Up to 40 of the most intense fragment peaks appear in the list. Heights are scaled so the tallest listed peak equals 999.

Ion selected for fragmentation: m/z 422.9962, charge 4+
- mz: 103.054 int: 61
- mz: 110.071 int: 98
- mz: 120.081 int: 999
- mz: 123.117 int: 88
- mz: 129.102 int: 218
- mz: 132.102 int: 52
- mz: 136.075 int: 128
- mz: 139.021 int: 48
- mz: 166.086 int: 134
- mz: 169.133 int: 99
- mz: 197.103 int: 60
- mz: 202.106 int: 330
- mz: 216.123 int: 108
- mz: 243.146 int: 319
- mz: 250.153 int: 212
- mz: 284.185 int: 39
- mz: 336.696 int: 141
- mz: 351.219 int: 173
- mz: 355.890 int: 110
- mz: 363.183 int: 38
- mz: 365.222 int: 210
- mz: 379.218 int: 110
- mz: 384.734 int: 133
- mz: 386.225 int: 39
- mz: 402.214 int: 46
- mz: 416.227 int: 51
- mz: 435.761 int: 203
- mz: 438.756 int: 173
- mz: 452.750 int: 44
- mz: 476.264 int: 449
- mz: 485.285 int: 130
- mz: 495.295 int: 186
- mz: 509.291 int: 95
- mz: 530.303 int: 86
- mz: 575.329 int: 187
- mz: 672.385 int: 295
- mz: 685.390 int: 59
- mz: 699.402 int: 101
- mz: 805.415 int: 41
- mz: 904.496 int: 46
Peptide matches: {"SRSAKAGVIFPVGRML": "99%"}
Elemental formula: C75H129N23O19S
Calculated monoisotopic mass: 1687.9556 Da
Matched intensity: 43%
Bonds covered: 7 of 15
From protein: Core histone macro-H2A.1 (MACROH2A1, O75367)
Organism: Homo sapiens
Neutral mass: 1687.956 Da
Termini: one end was not made by the enzyme
Order not shown by the fragments: S1-K5, A6-V8, G13-M15
Peak labels:
- mz: 103.054 int: 61 annotation: ?
- mz: 110.071 int: 98 annotation: ?
- mz: 120.081 int: 999 annotation: imm(F)
- mz: 123.117 int: 88 annotation: ?
- mz: 129.102 int: 218 annotation: ?
- mz: 132.102 int: 52 annotation: y1
- mz: 136.075 int: 128 annotation: ?
- mz: 139.021 int: 48 annotation: ?
- mz: 166.086 int: 134 annotation: ?
- mz: 169.133 int: 99 annotation: ?
- mz: 197.103 int: 60 annotation: ?
- mz: 202.106 int: 330 annotation: ?
- mz: 216.123 int: 108 annotation: ?
- mz: 243.146 int: 319 annotation: ?
- mz: 250.153 int: 212 annotation: ?
- mz: 284.185 int: 39 annotation: ?
- mz: 336.696 int: 141 annotation: y6 2+
- mz: 351.219 int: 173 annotation: ?
- mz: 355.890 int: 110 annotation: ?
- mz: 363.183 int: 38 annotation: ?
- mz: 365.222 int: 210 annotation: ?
- mz: 379.218 int: 110 annotation: b8 2+
- mz: 384.734 int: 133 annotation: ?
- mz: 386.225 int: 39 annotation: ?
- mz: 402.214 int: 46 annotation: ?
- mz: 416.227 int: 51 annotation: ?
- mz: 435.761 int: 203 annotation: b9 2+
- mz: 438.756 int: 173 annotation: ?
- mz: 452.750 int: 44 annotation: ?
- mz: 476.264 int: 449 annotation: y4
- mz: 485.285 int: 130 annotation: ?
- mz: 495.295 int: 186 annotation: ?
- mz: 509.291 int: 95 annotation: b10 2+
- mz: 530.303 int: 86 annotation: b5
- mz: 575.329 int: 187 annotation: y5
- mz: 672.385 int: 295 annotation: y6
- mz: 685.390 int: 59 annotation: ?
- mz: 699.402 int: 101 annotation: ?
- mz: 805.415 int: 41 annotation: ?
- mz: 904.496 int: 46 annotation: ?

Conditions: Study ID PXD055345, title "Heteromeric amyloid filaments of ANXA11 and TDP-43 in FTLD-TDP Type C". Sample: Homo sapiens. Recorded for this sample: material: prefrontal cortex, sarkosyl-insoluble filament extract; clinical group: FTLD-TDP type C; extract: sarkosyl-insoluble, chymotrypsin digest; fraction: 5. Digest: chymotrypsin. Instrument: Q Exactive Plus; fragmentation: HCD.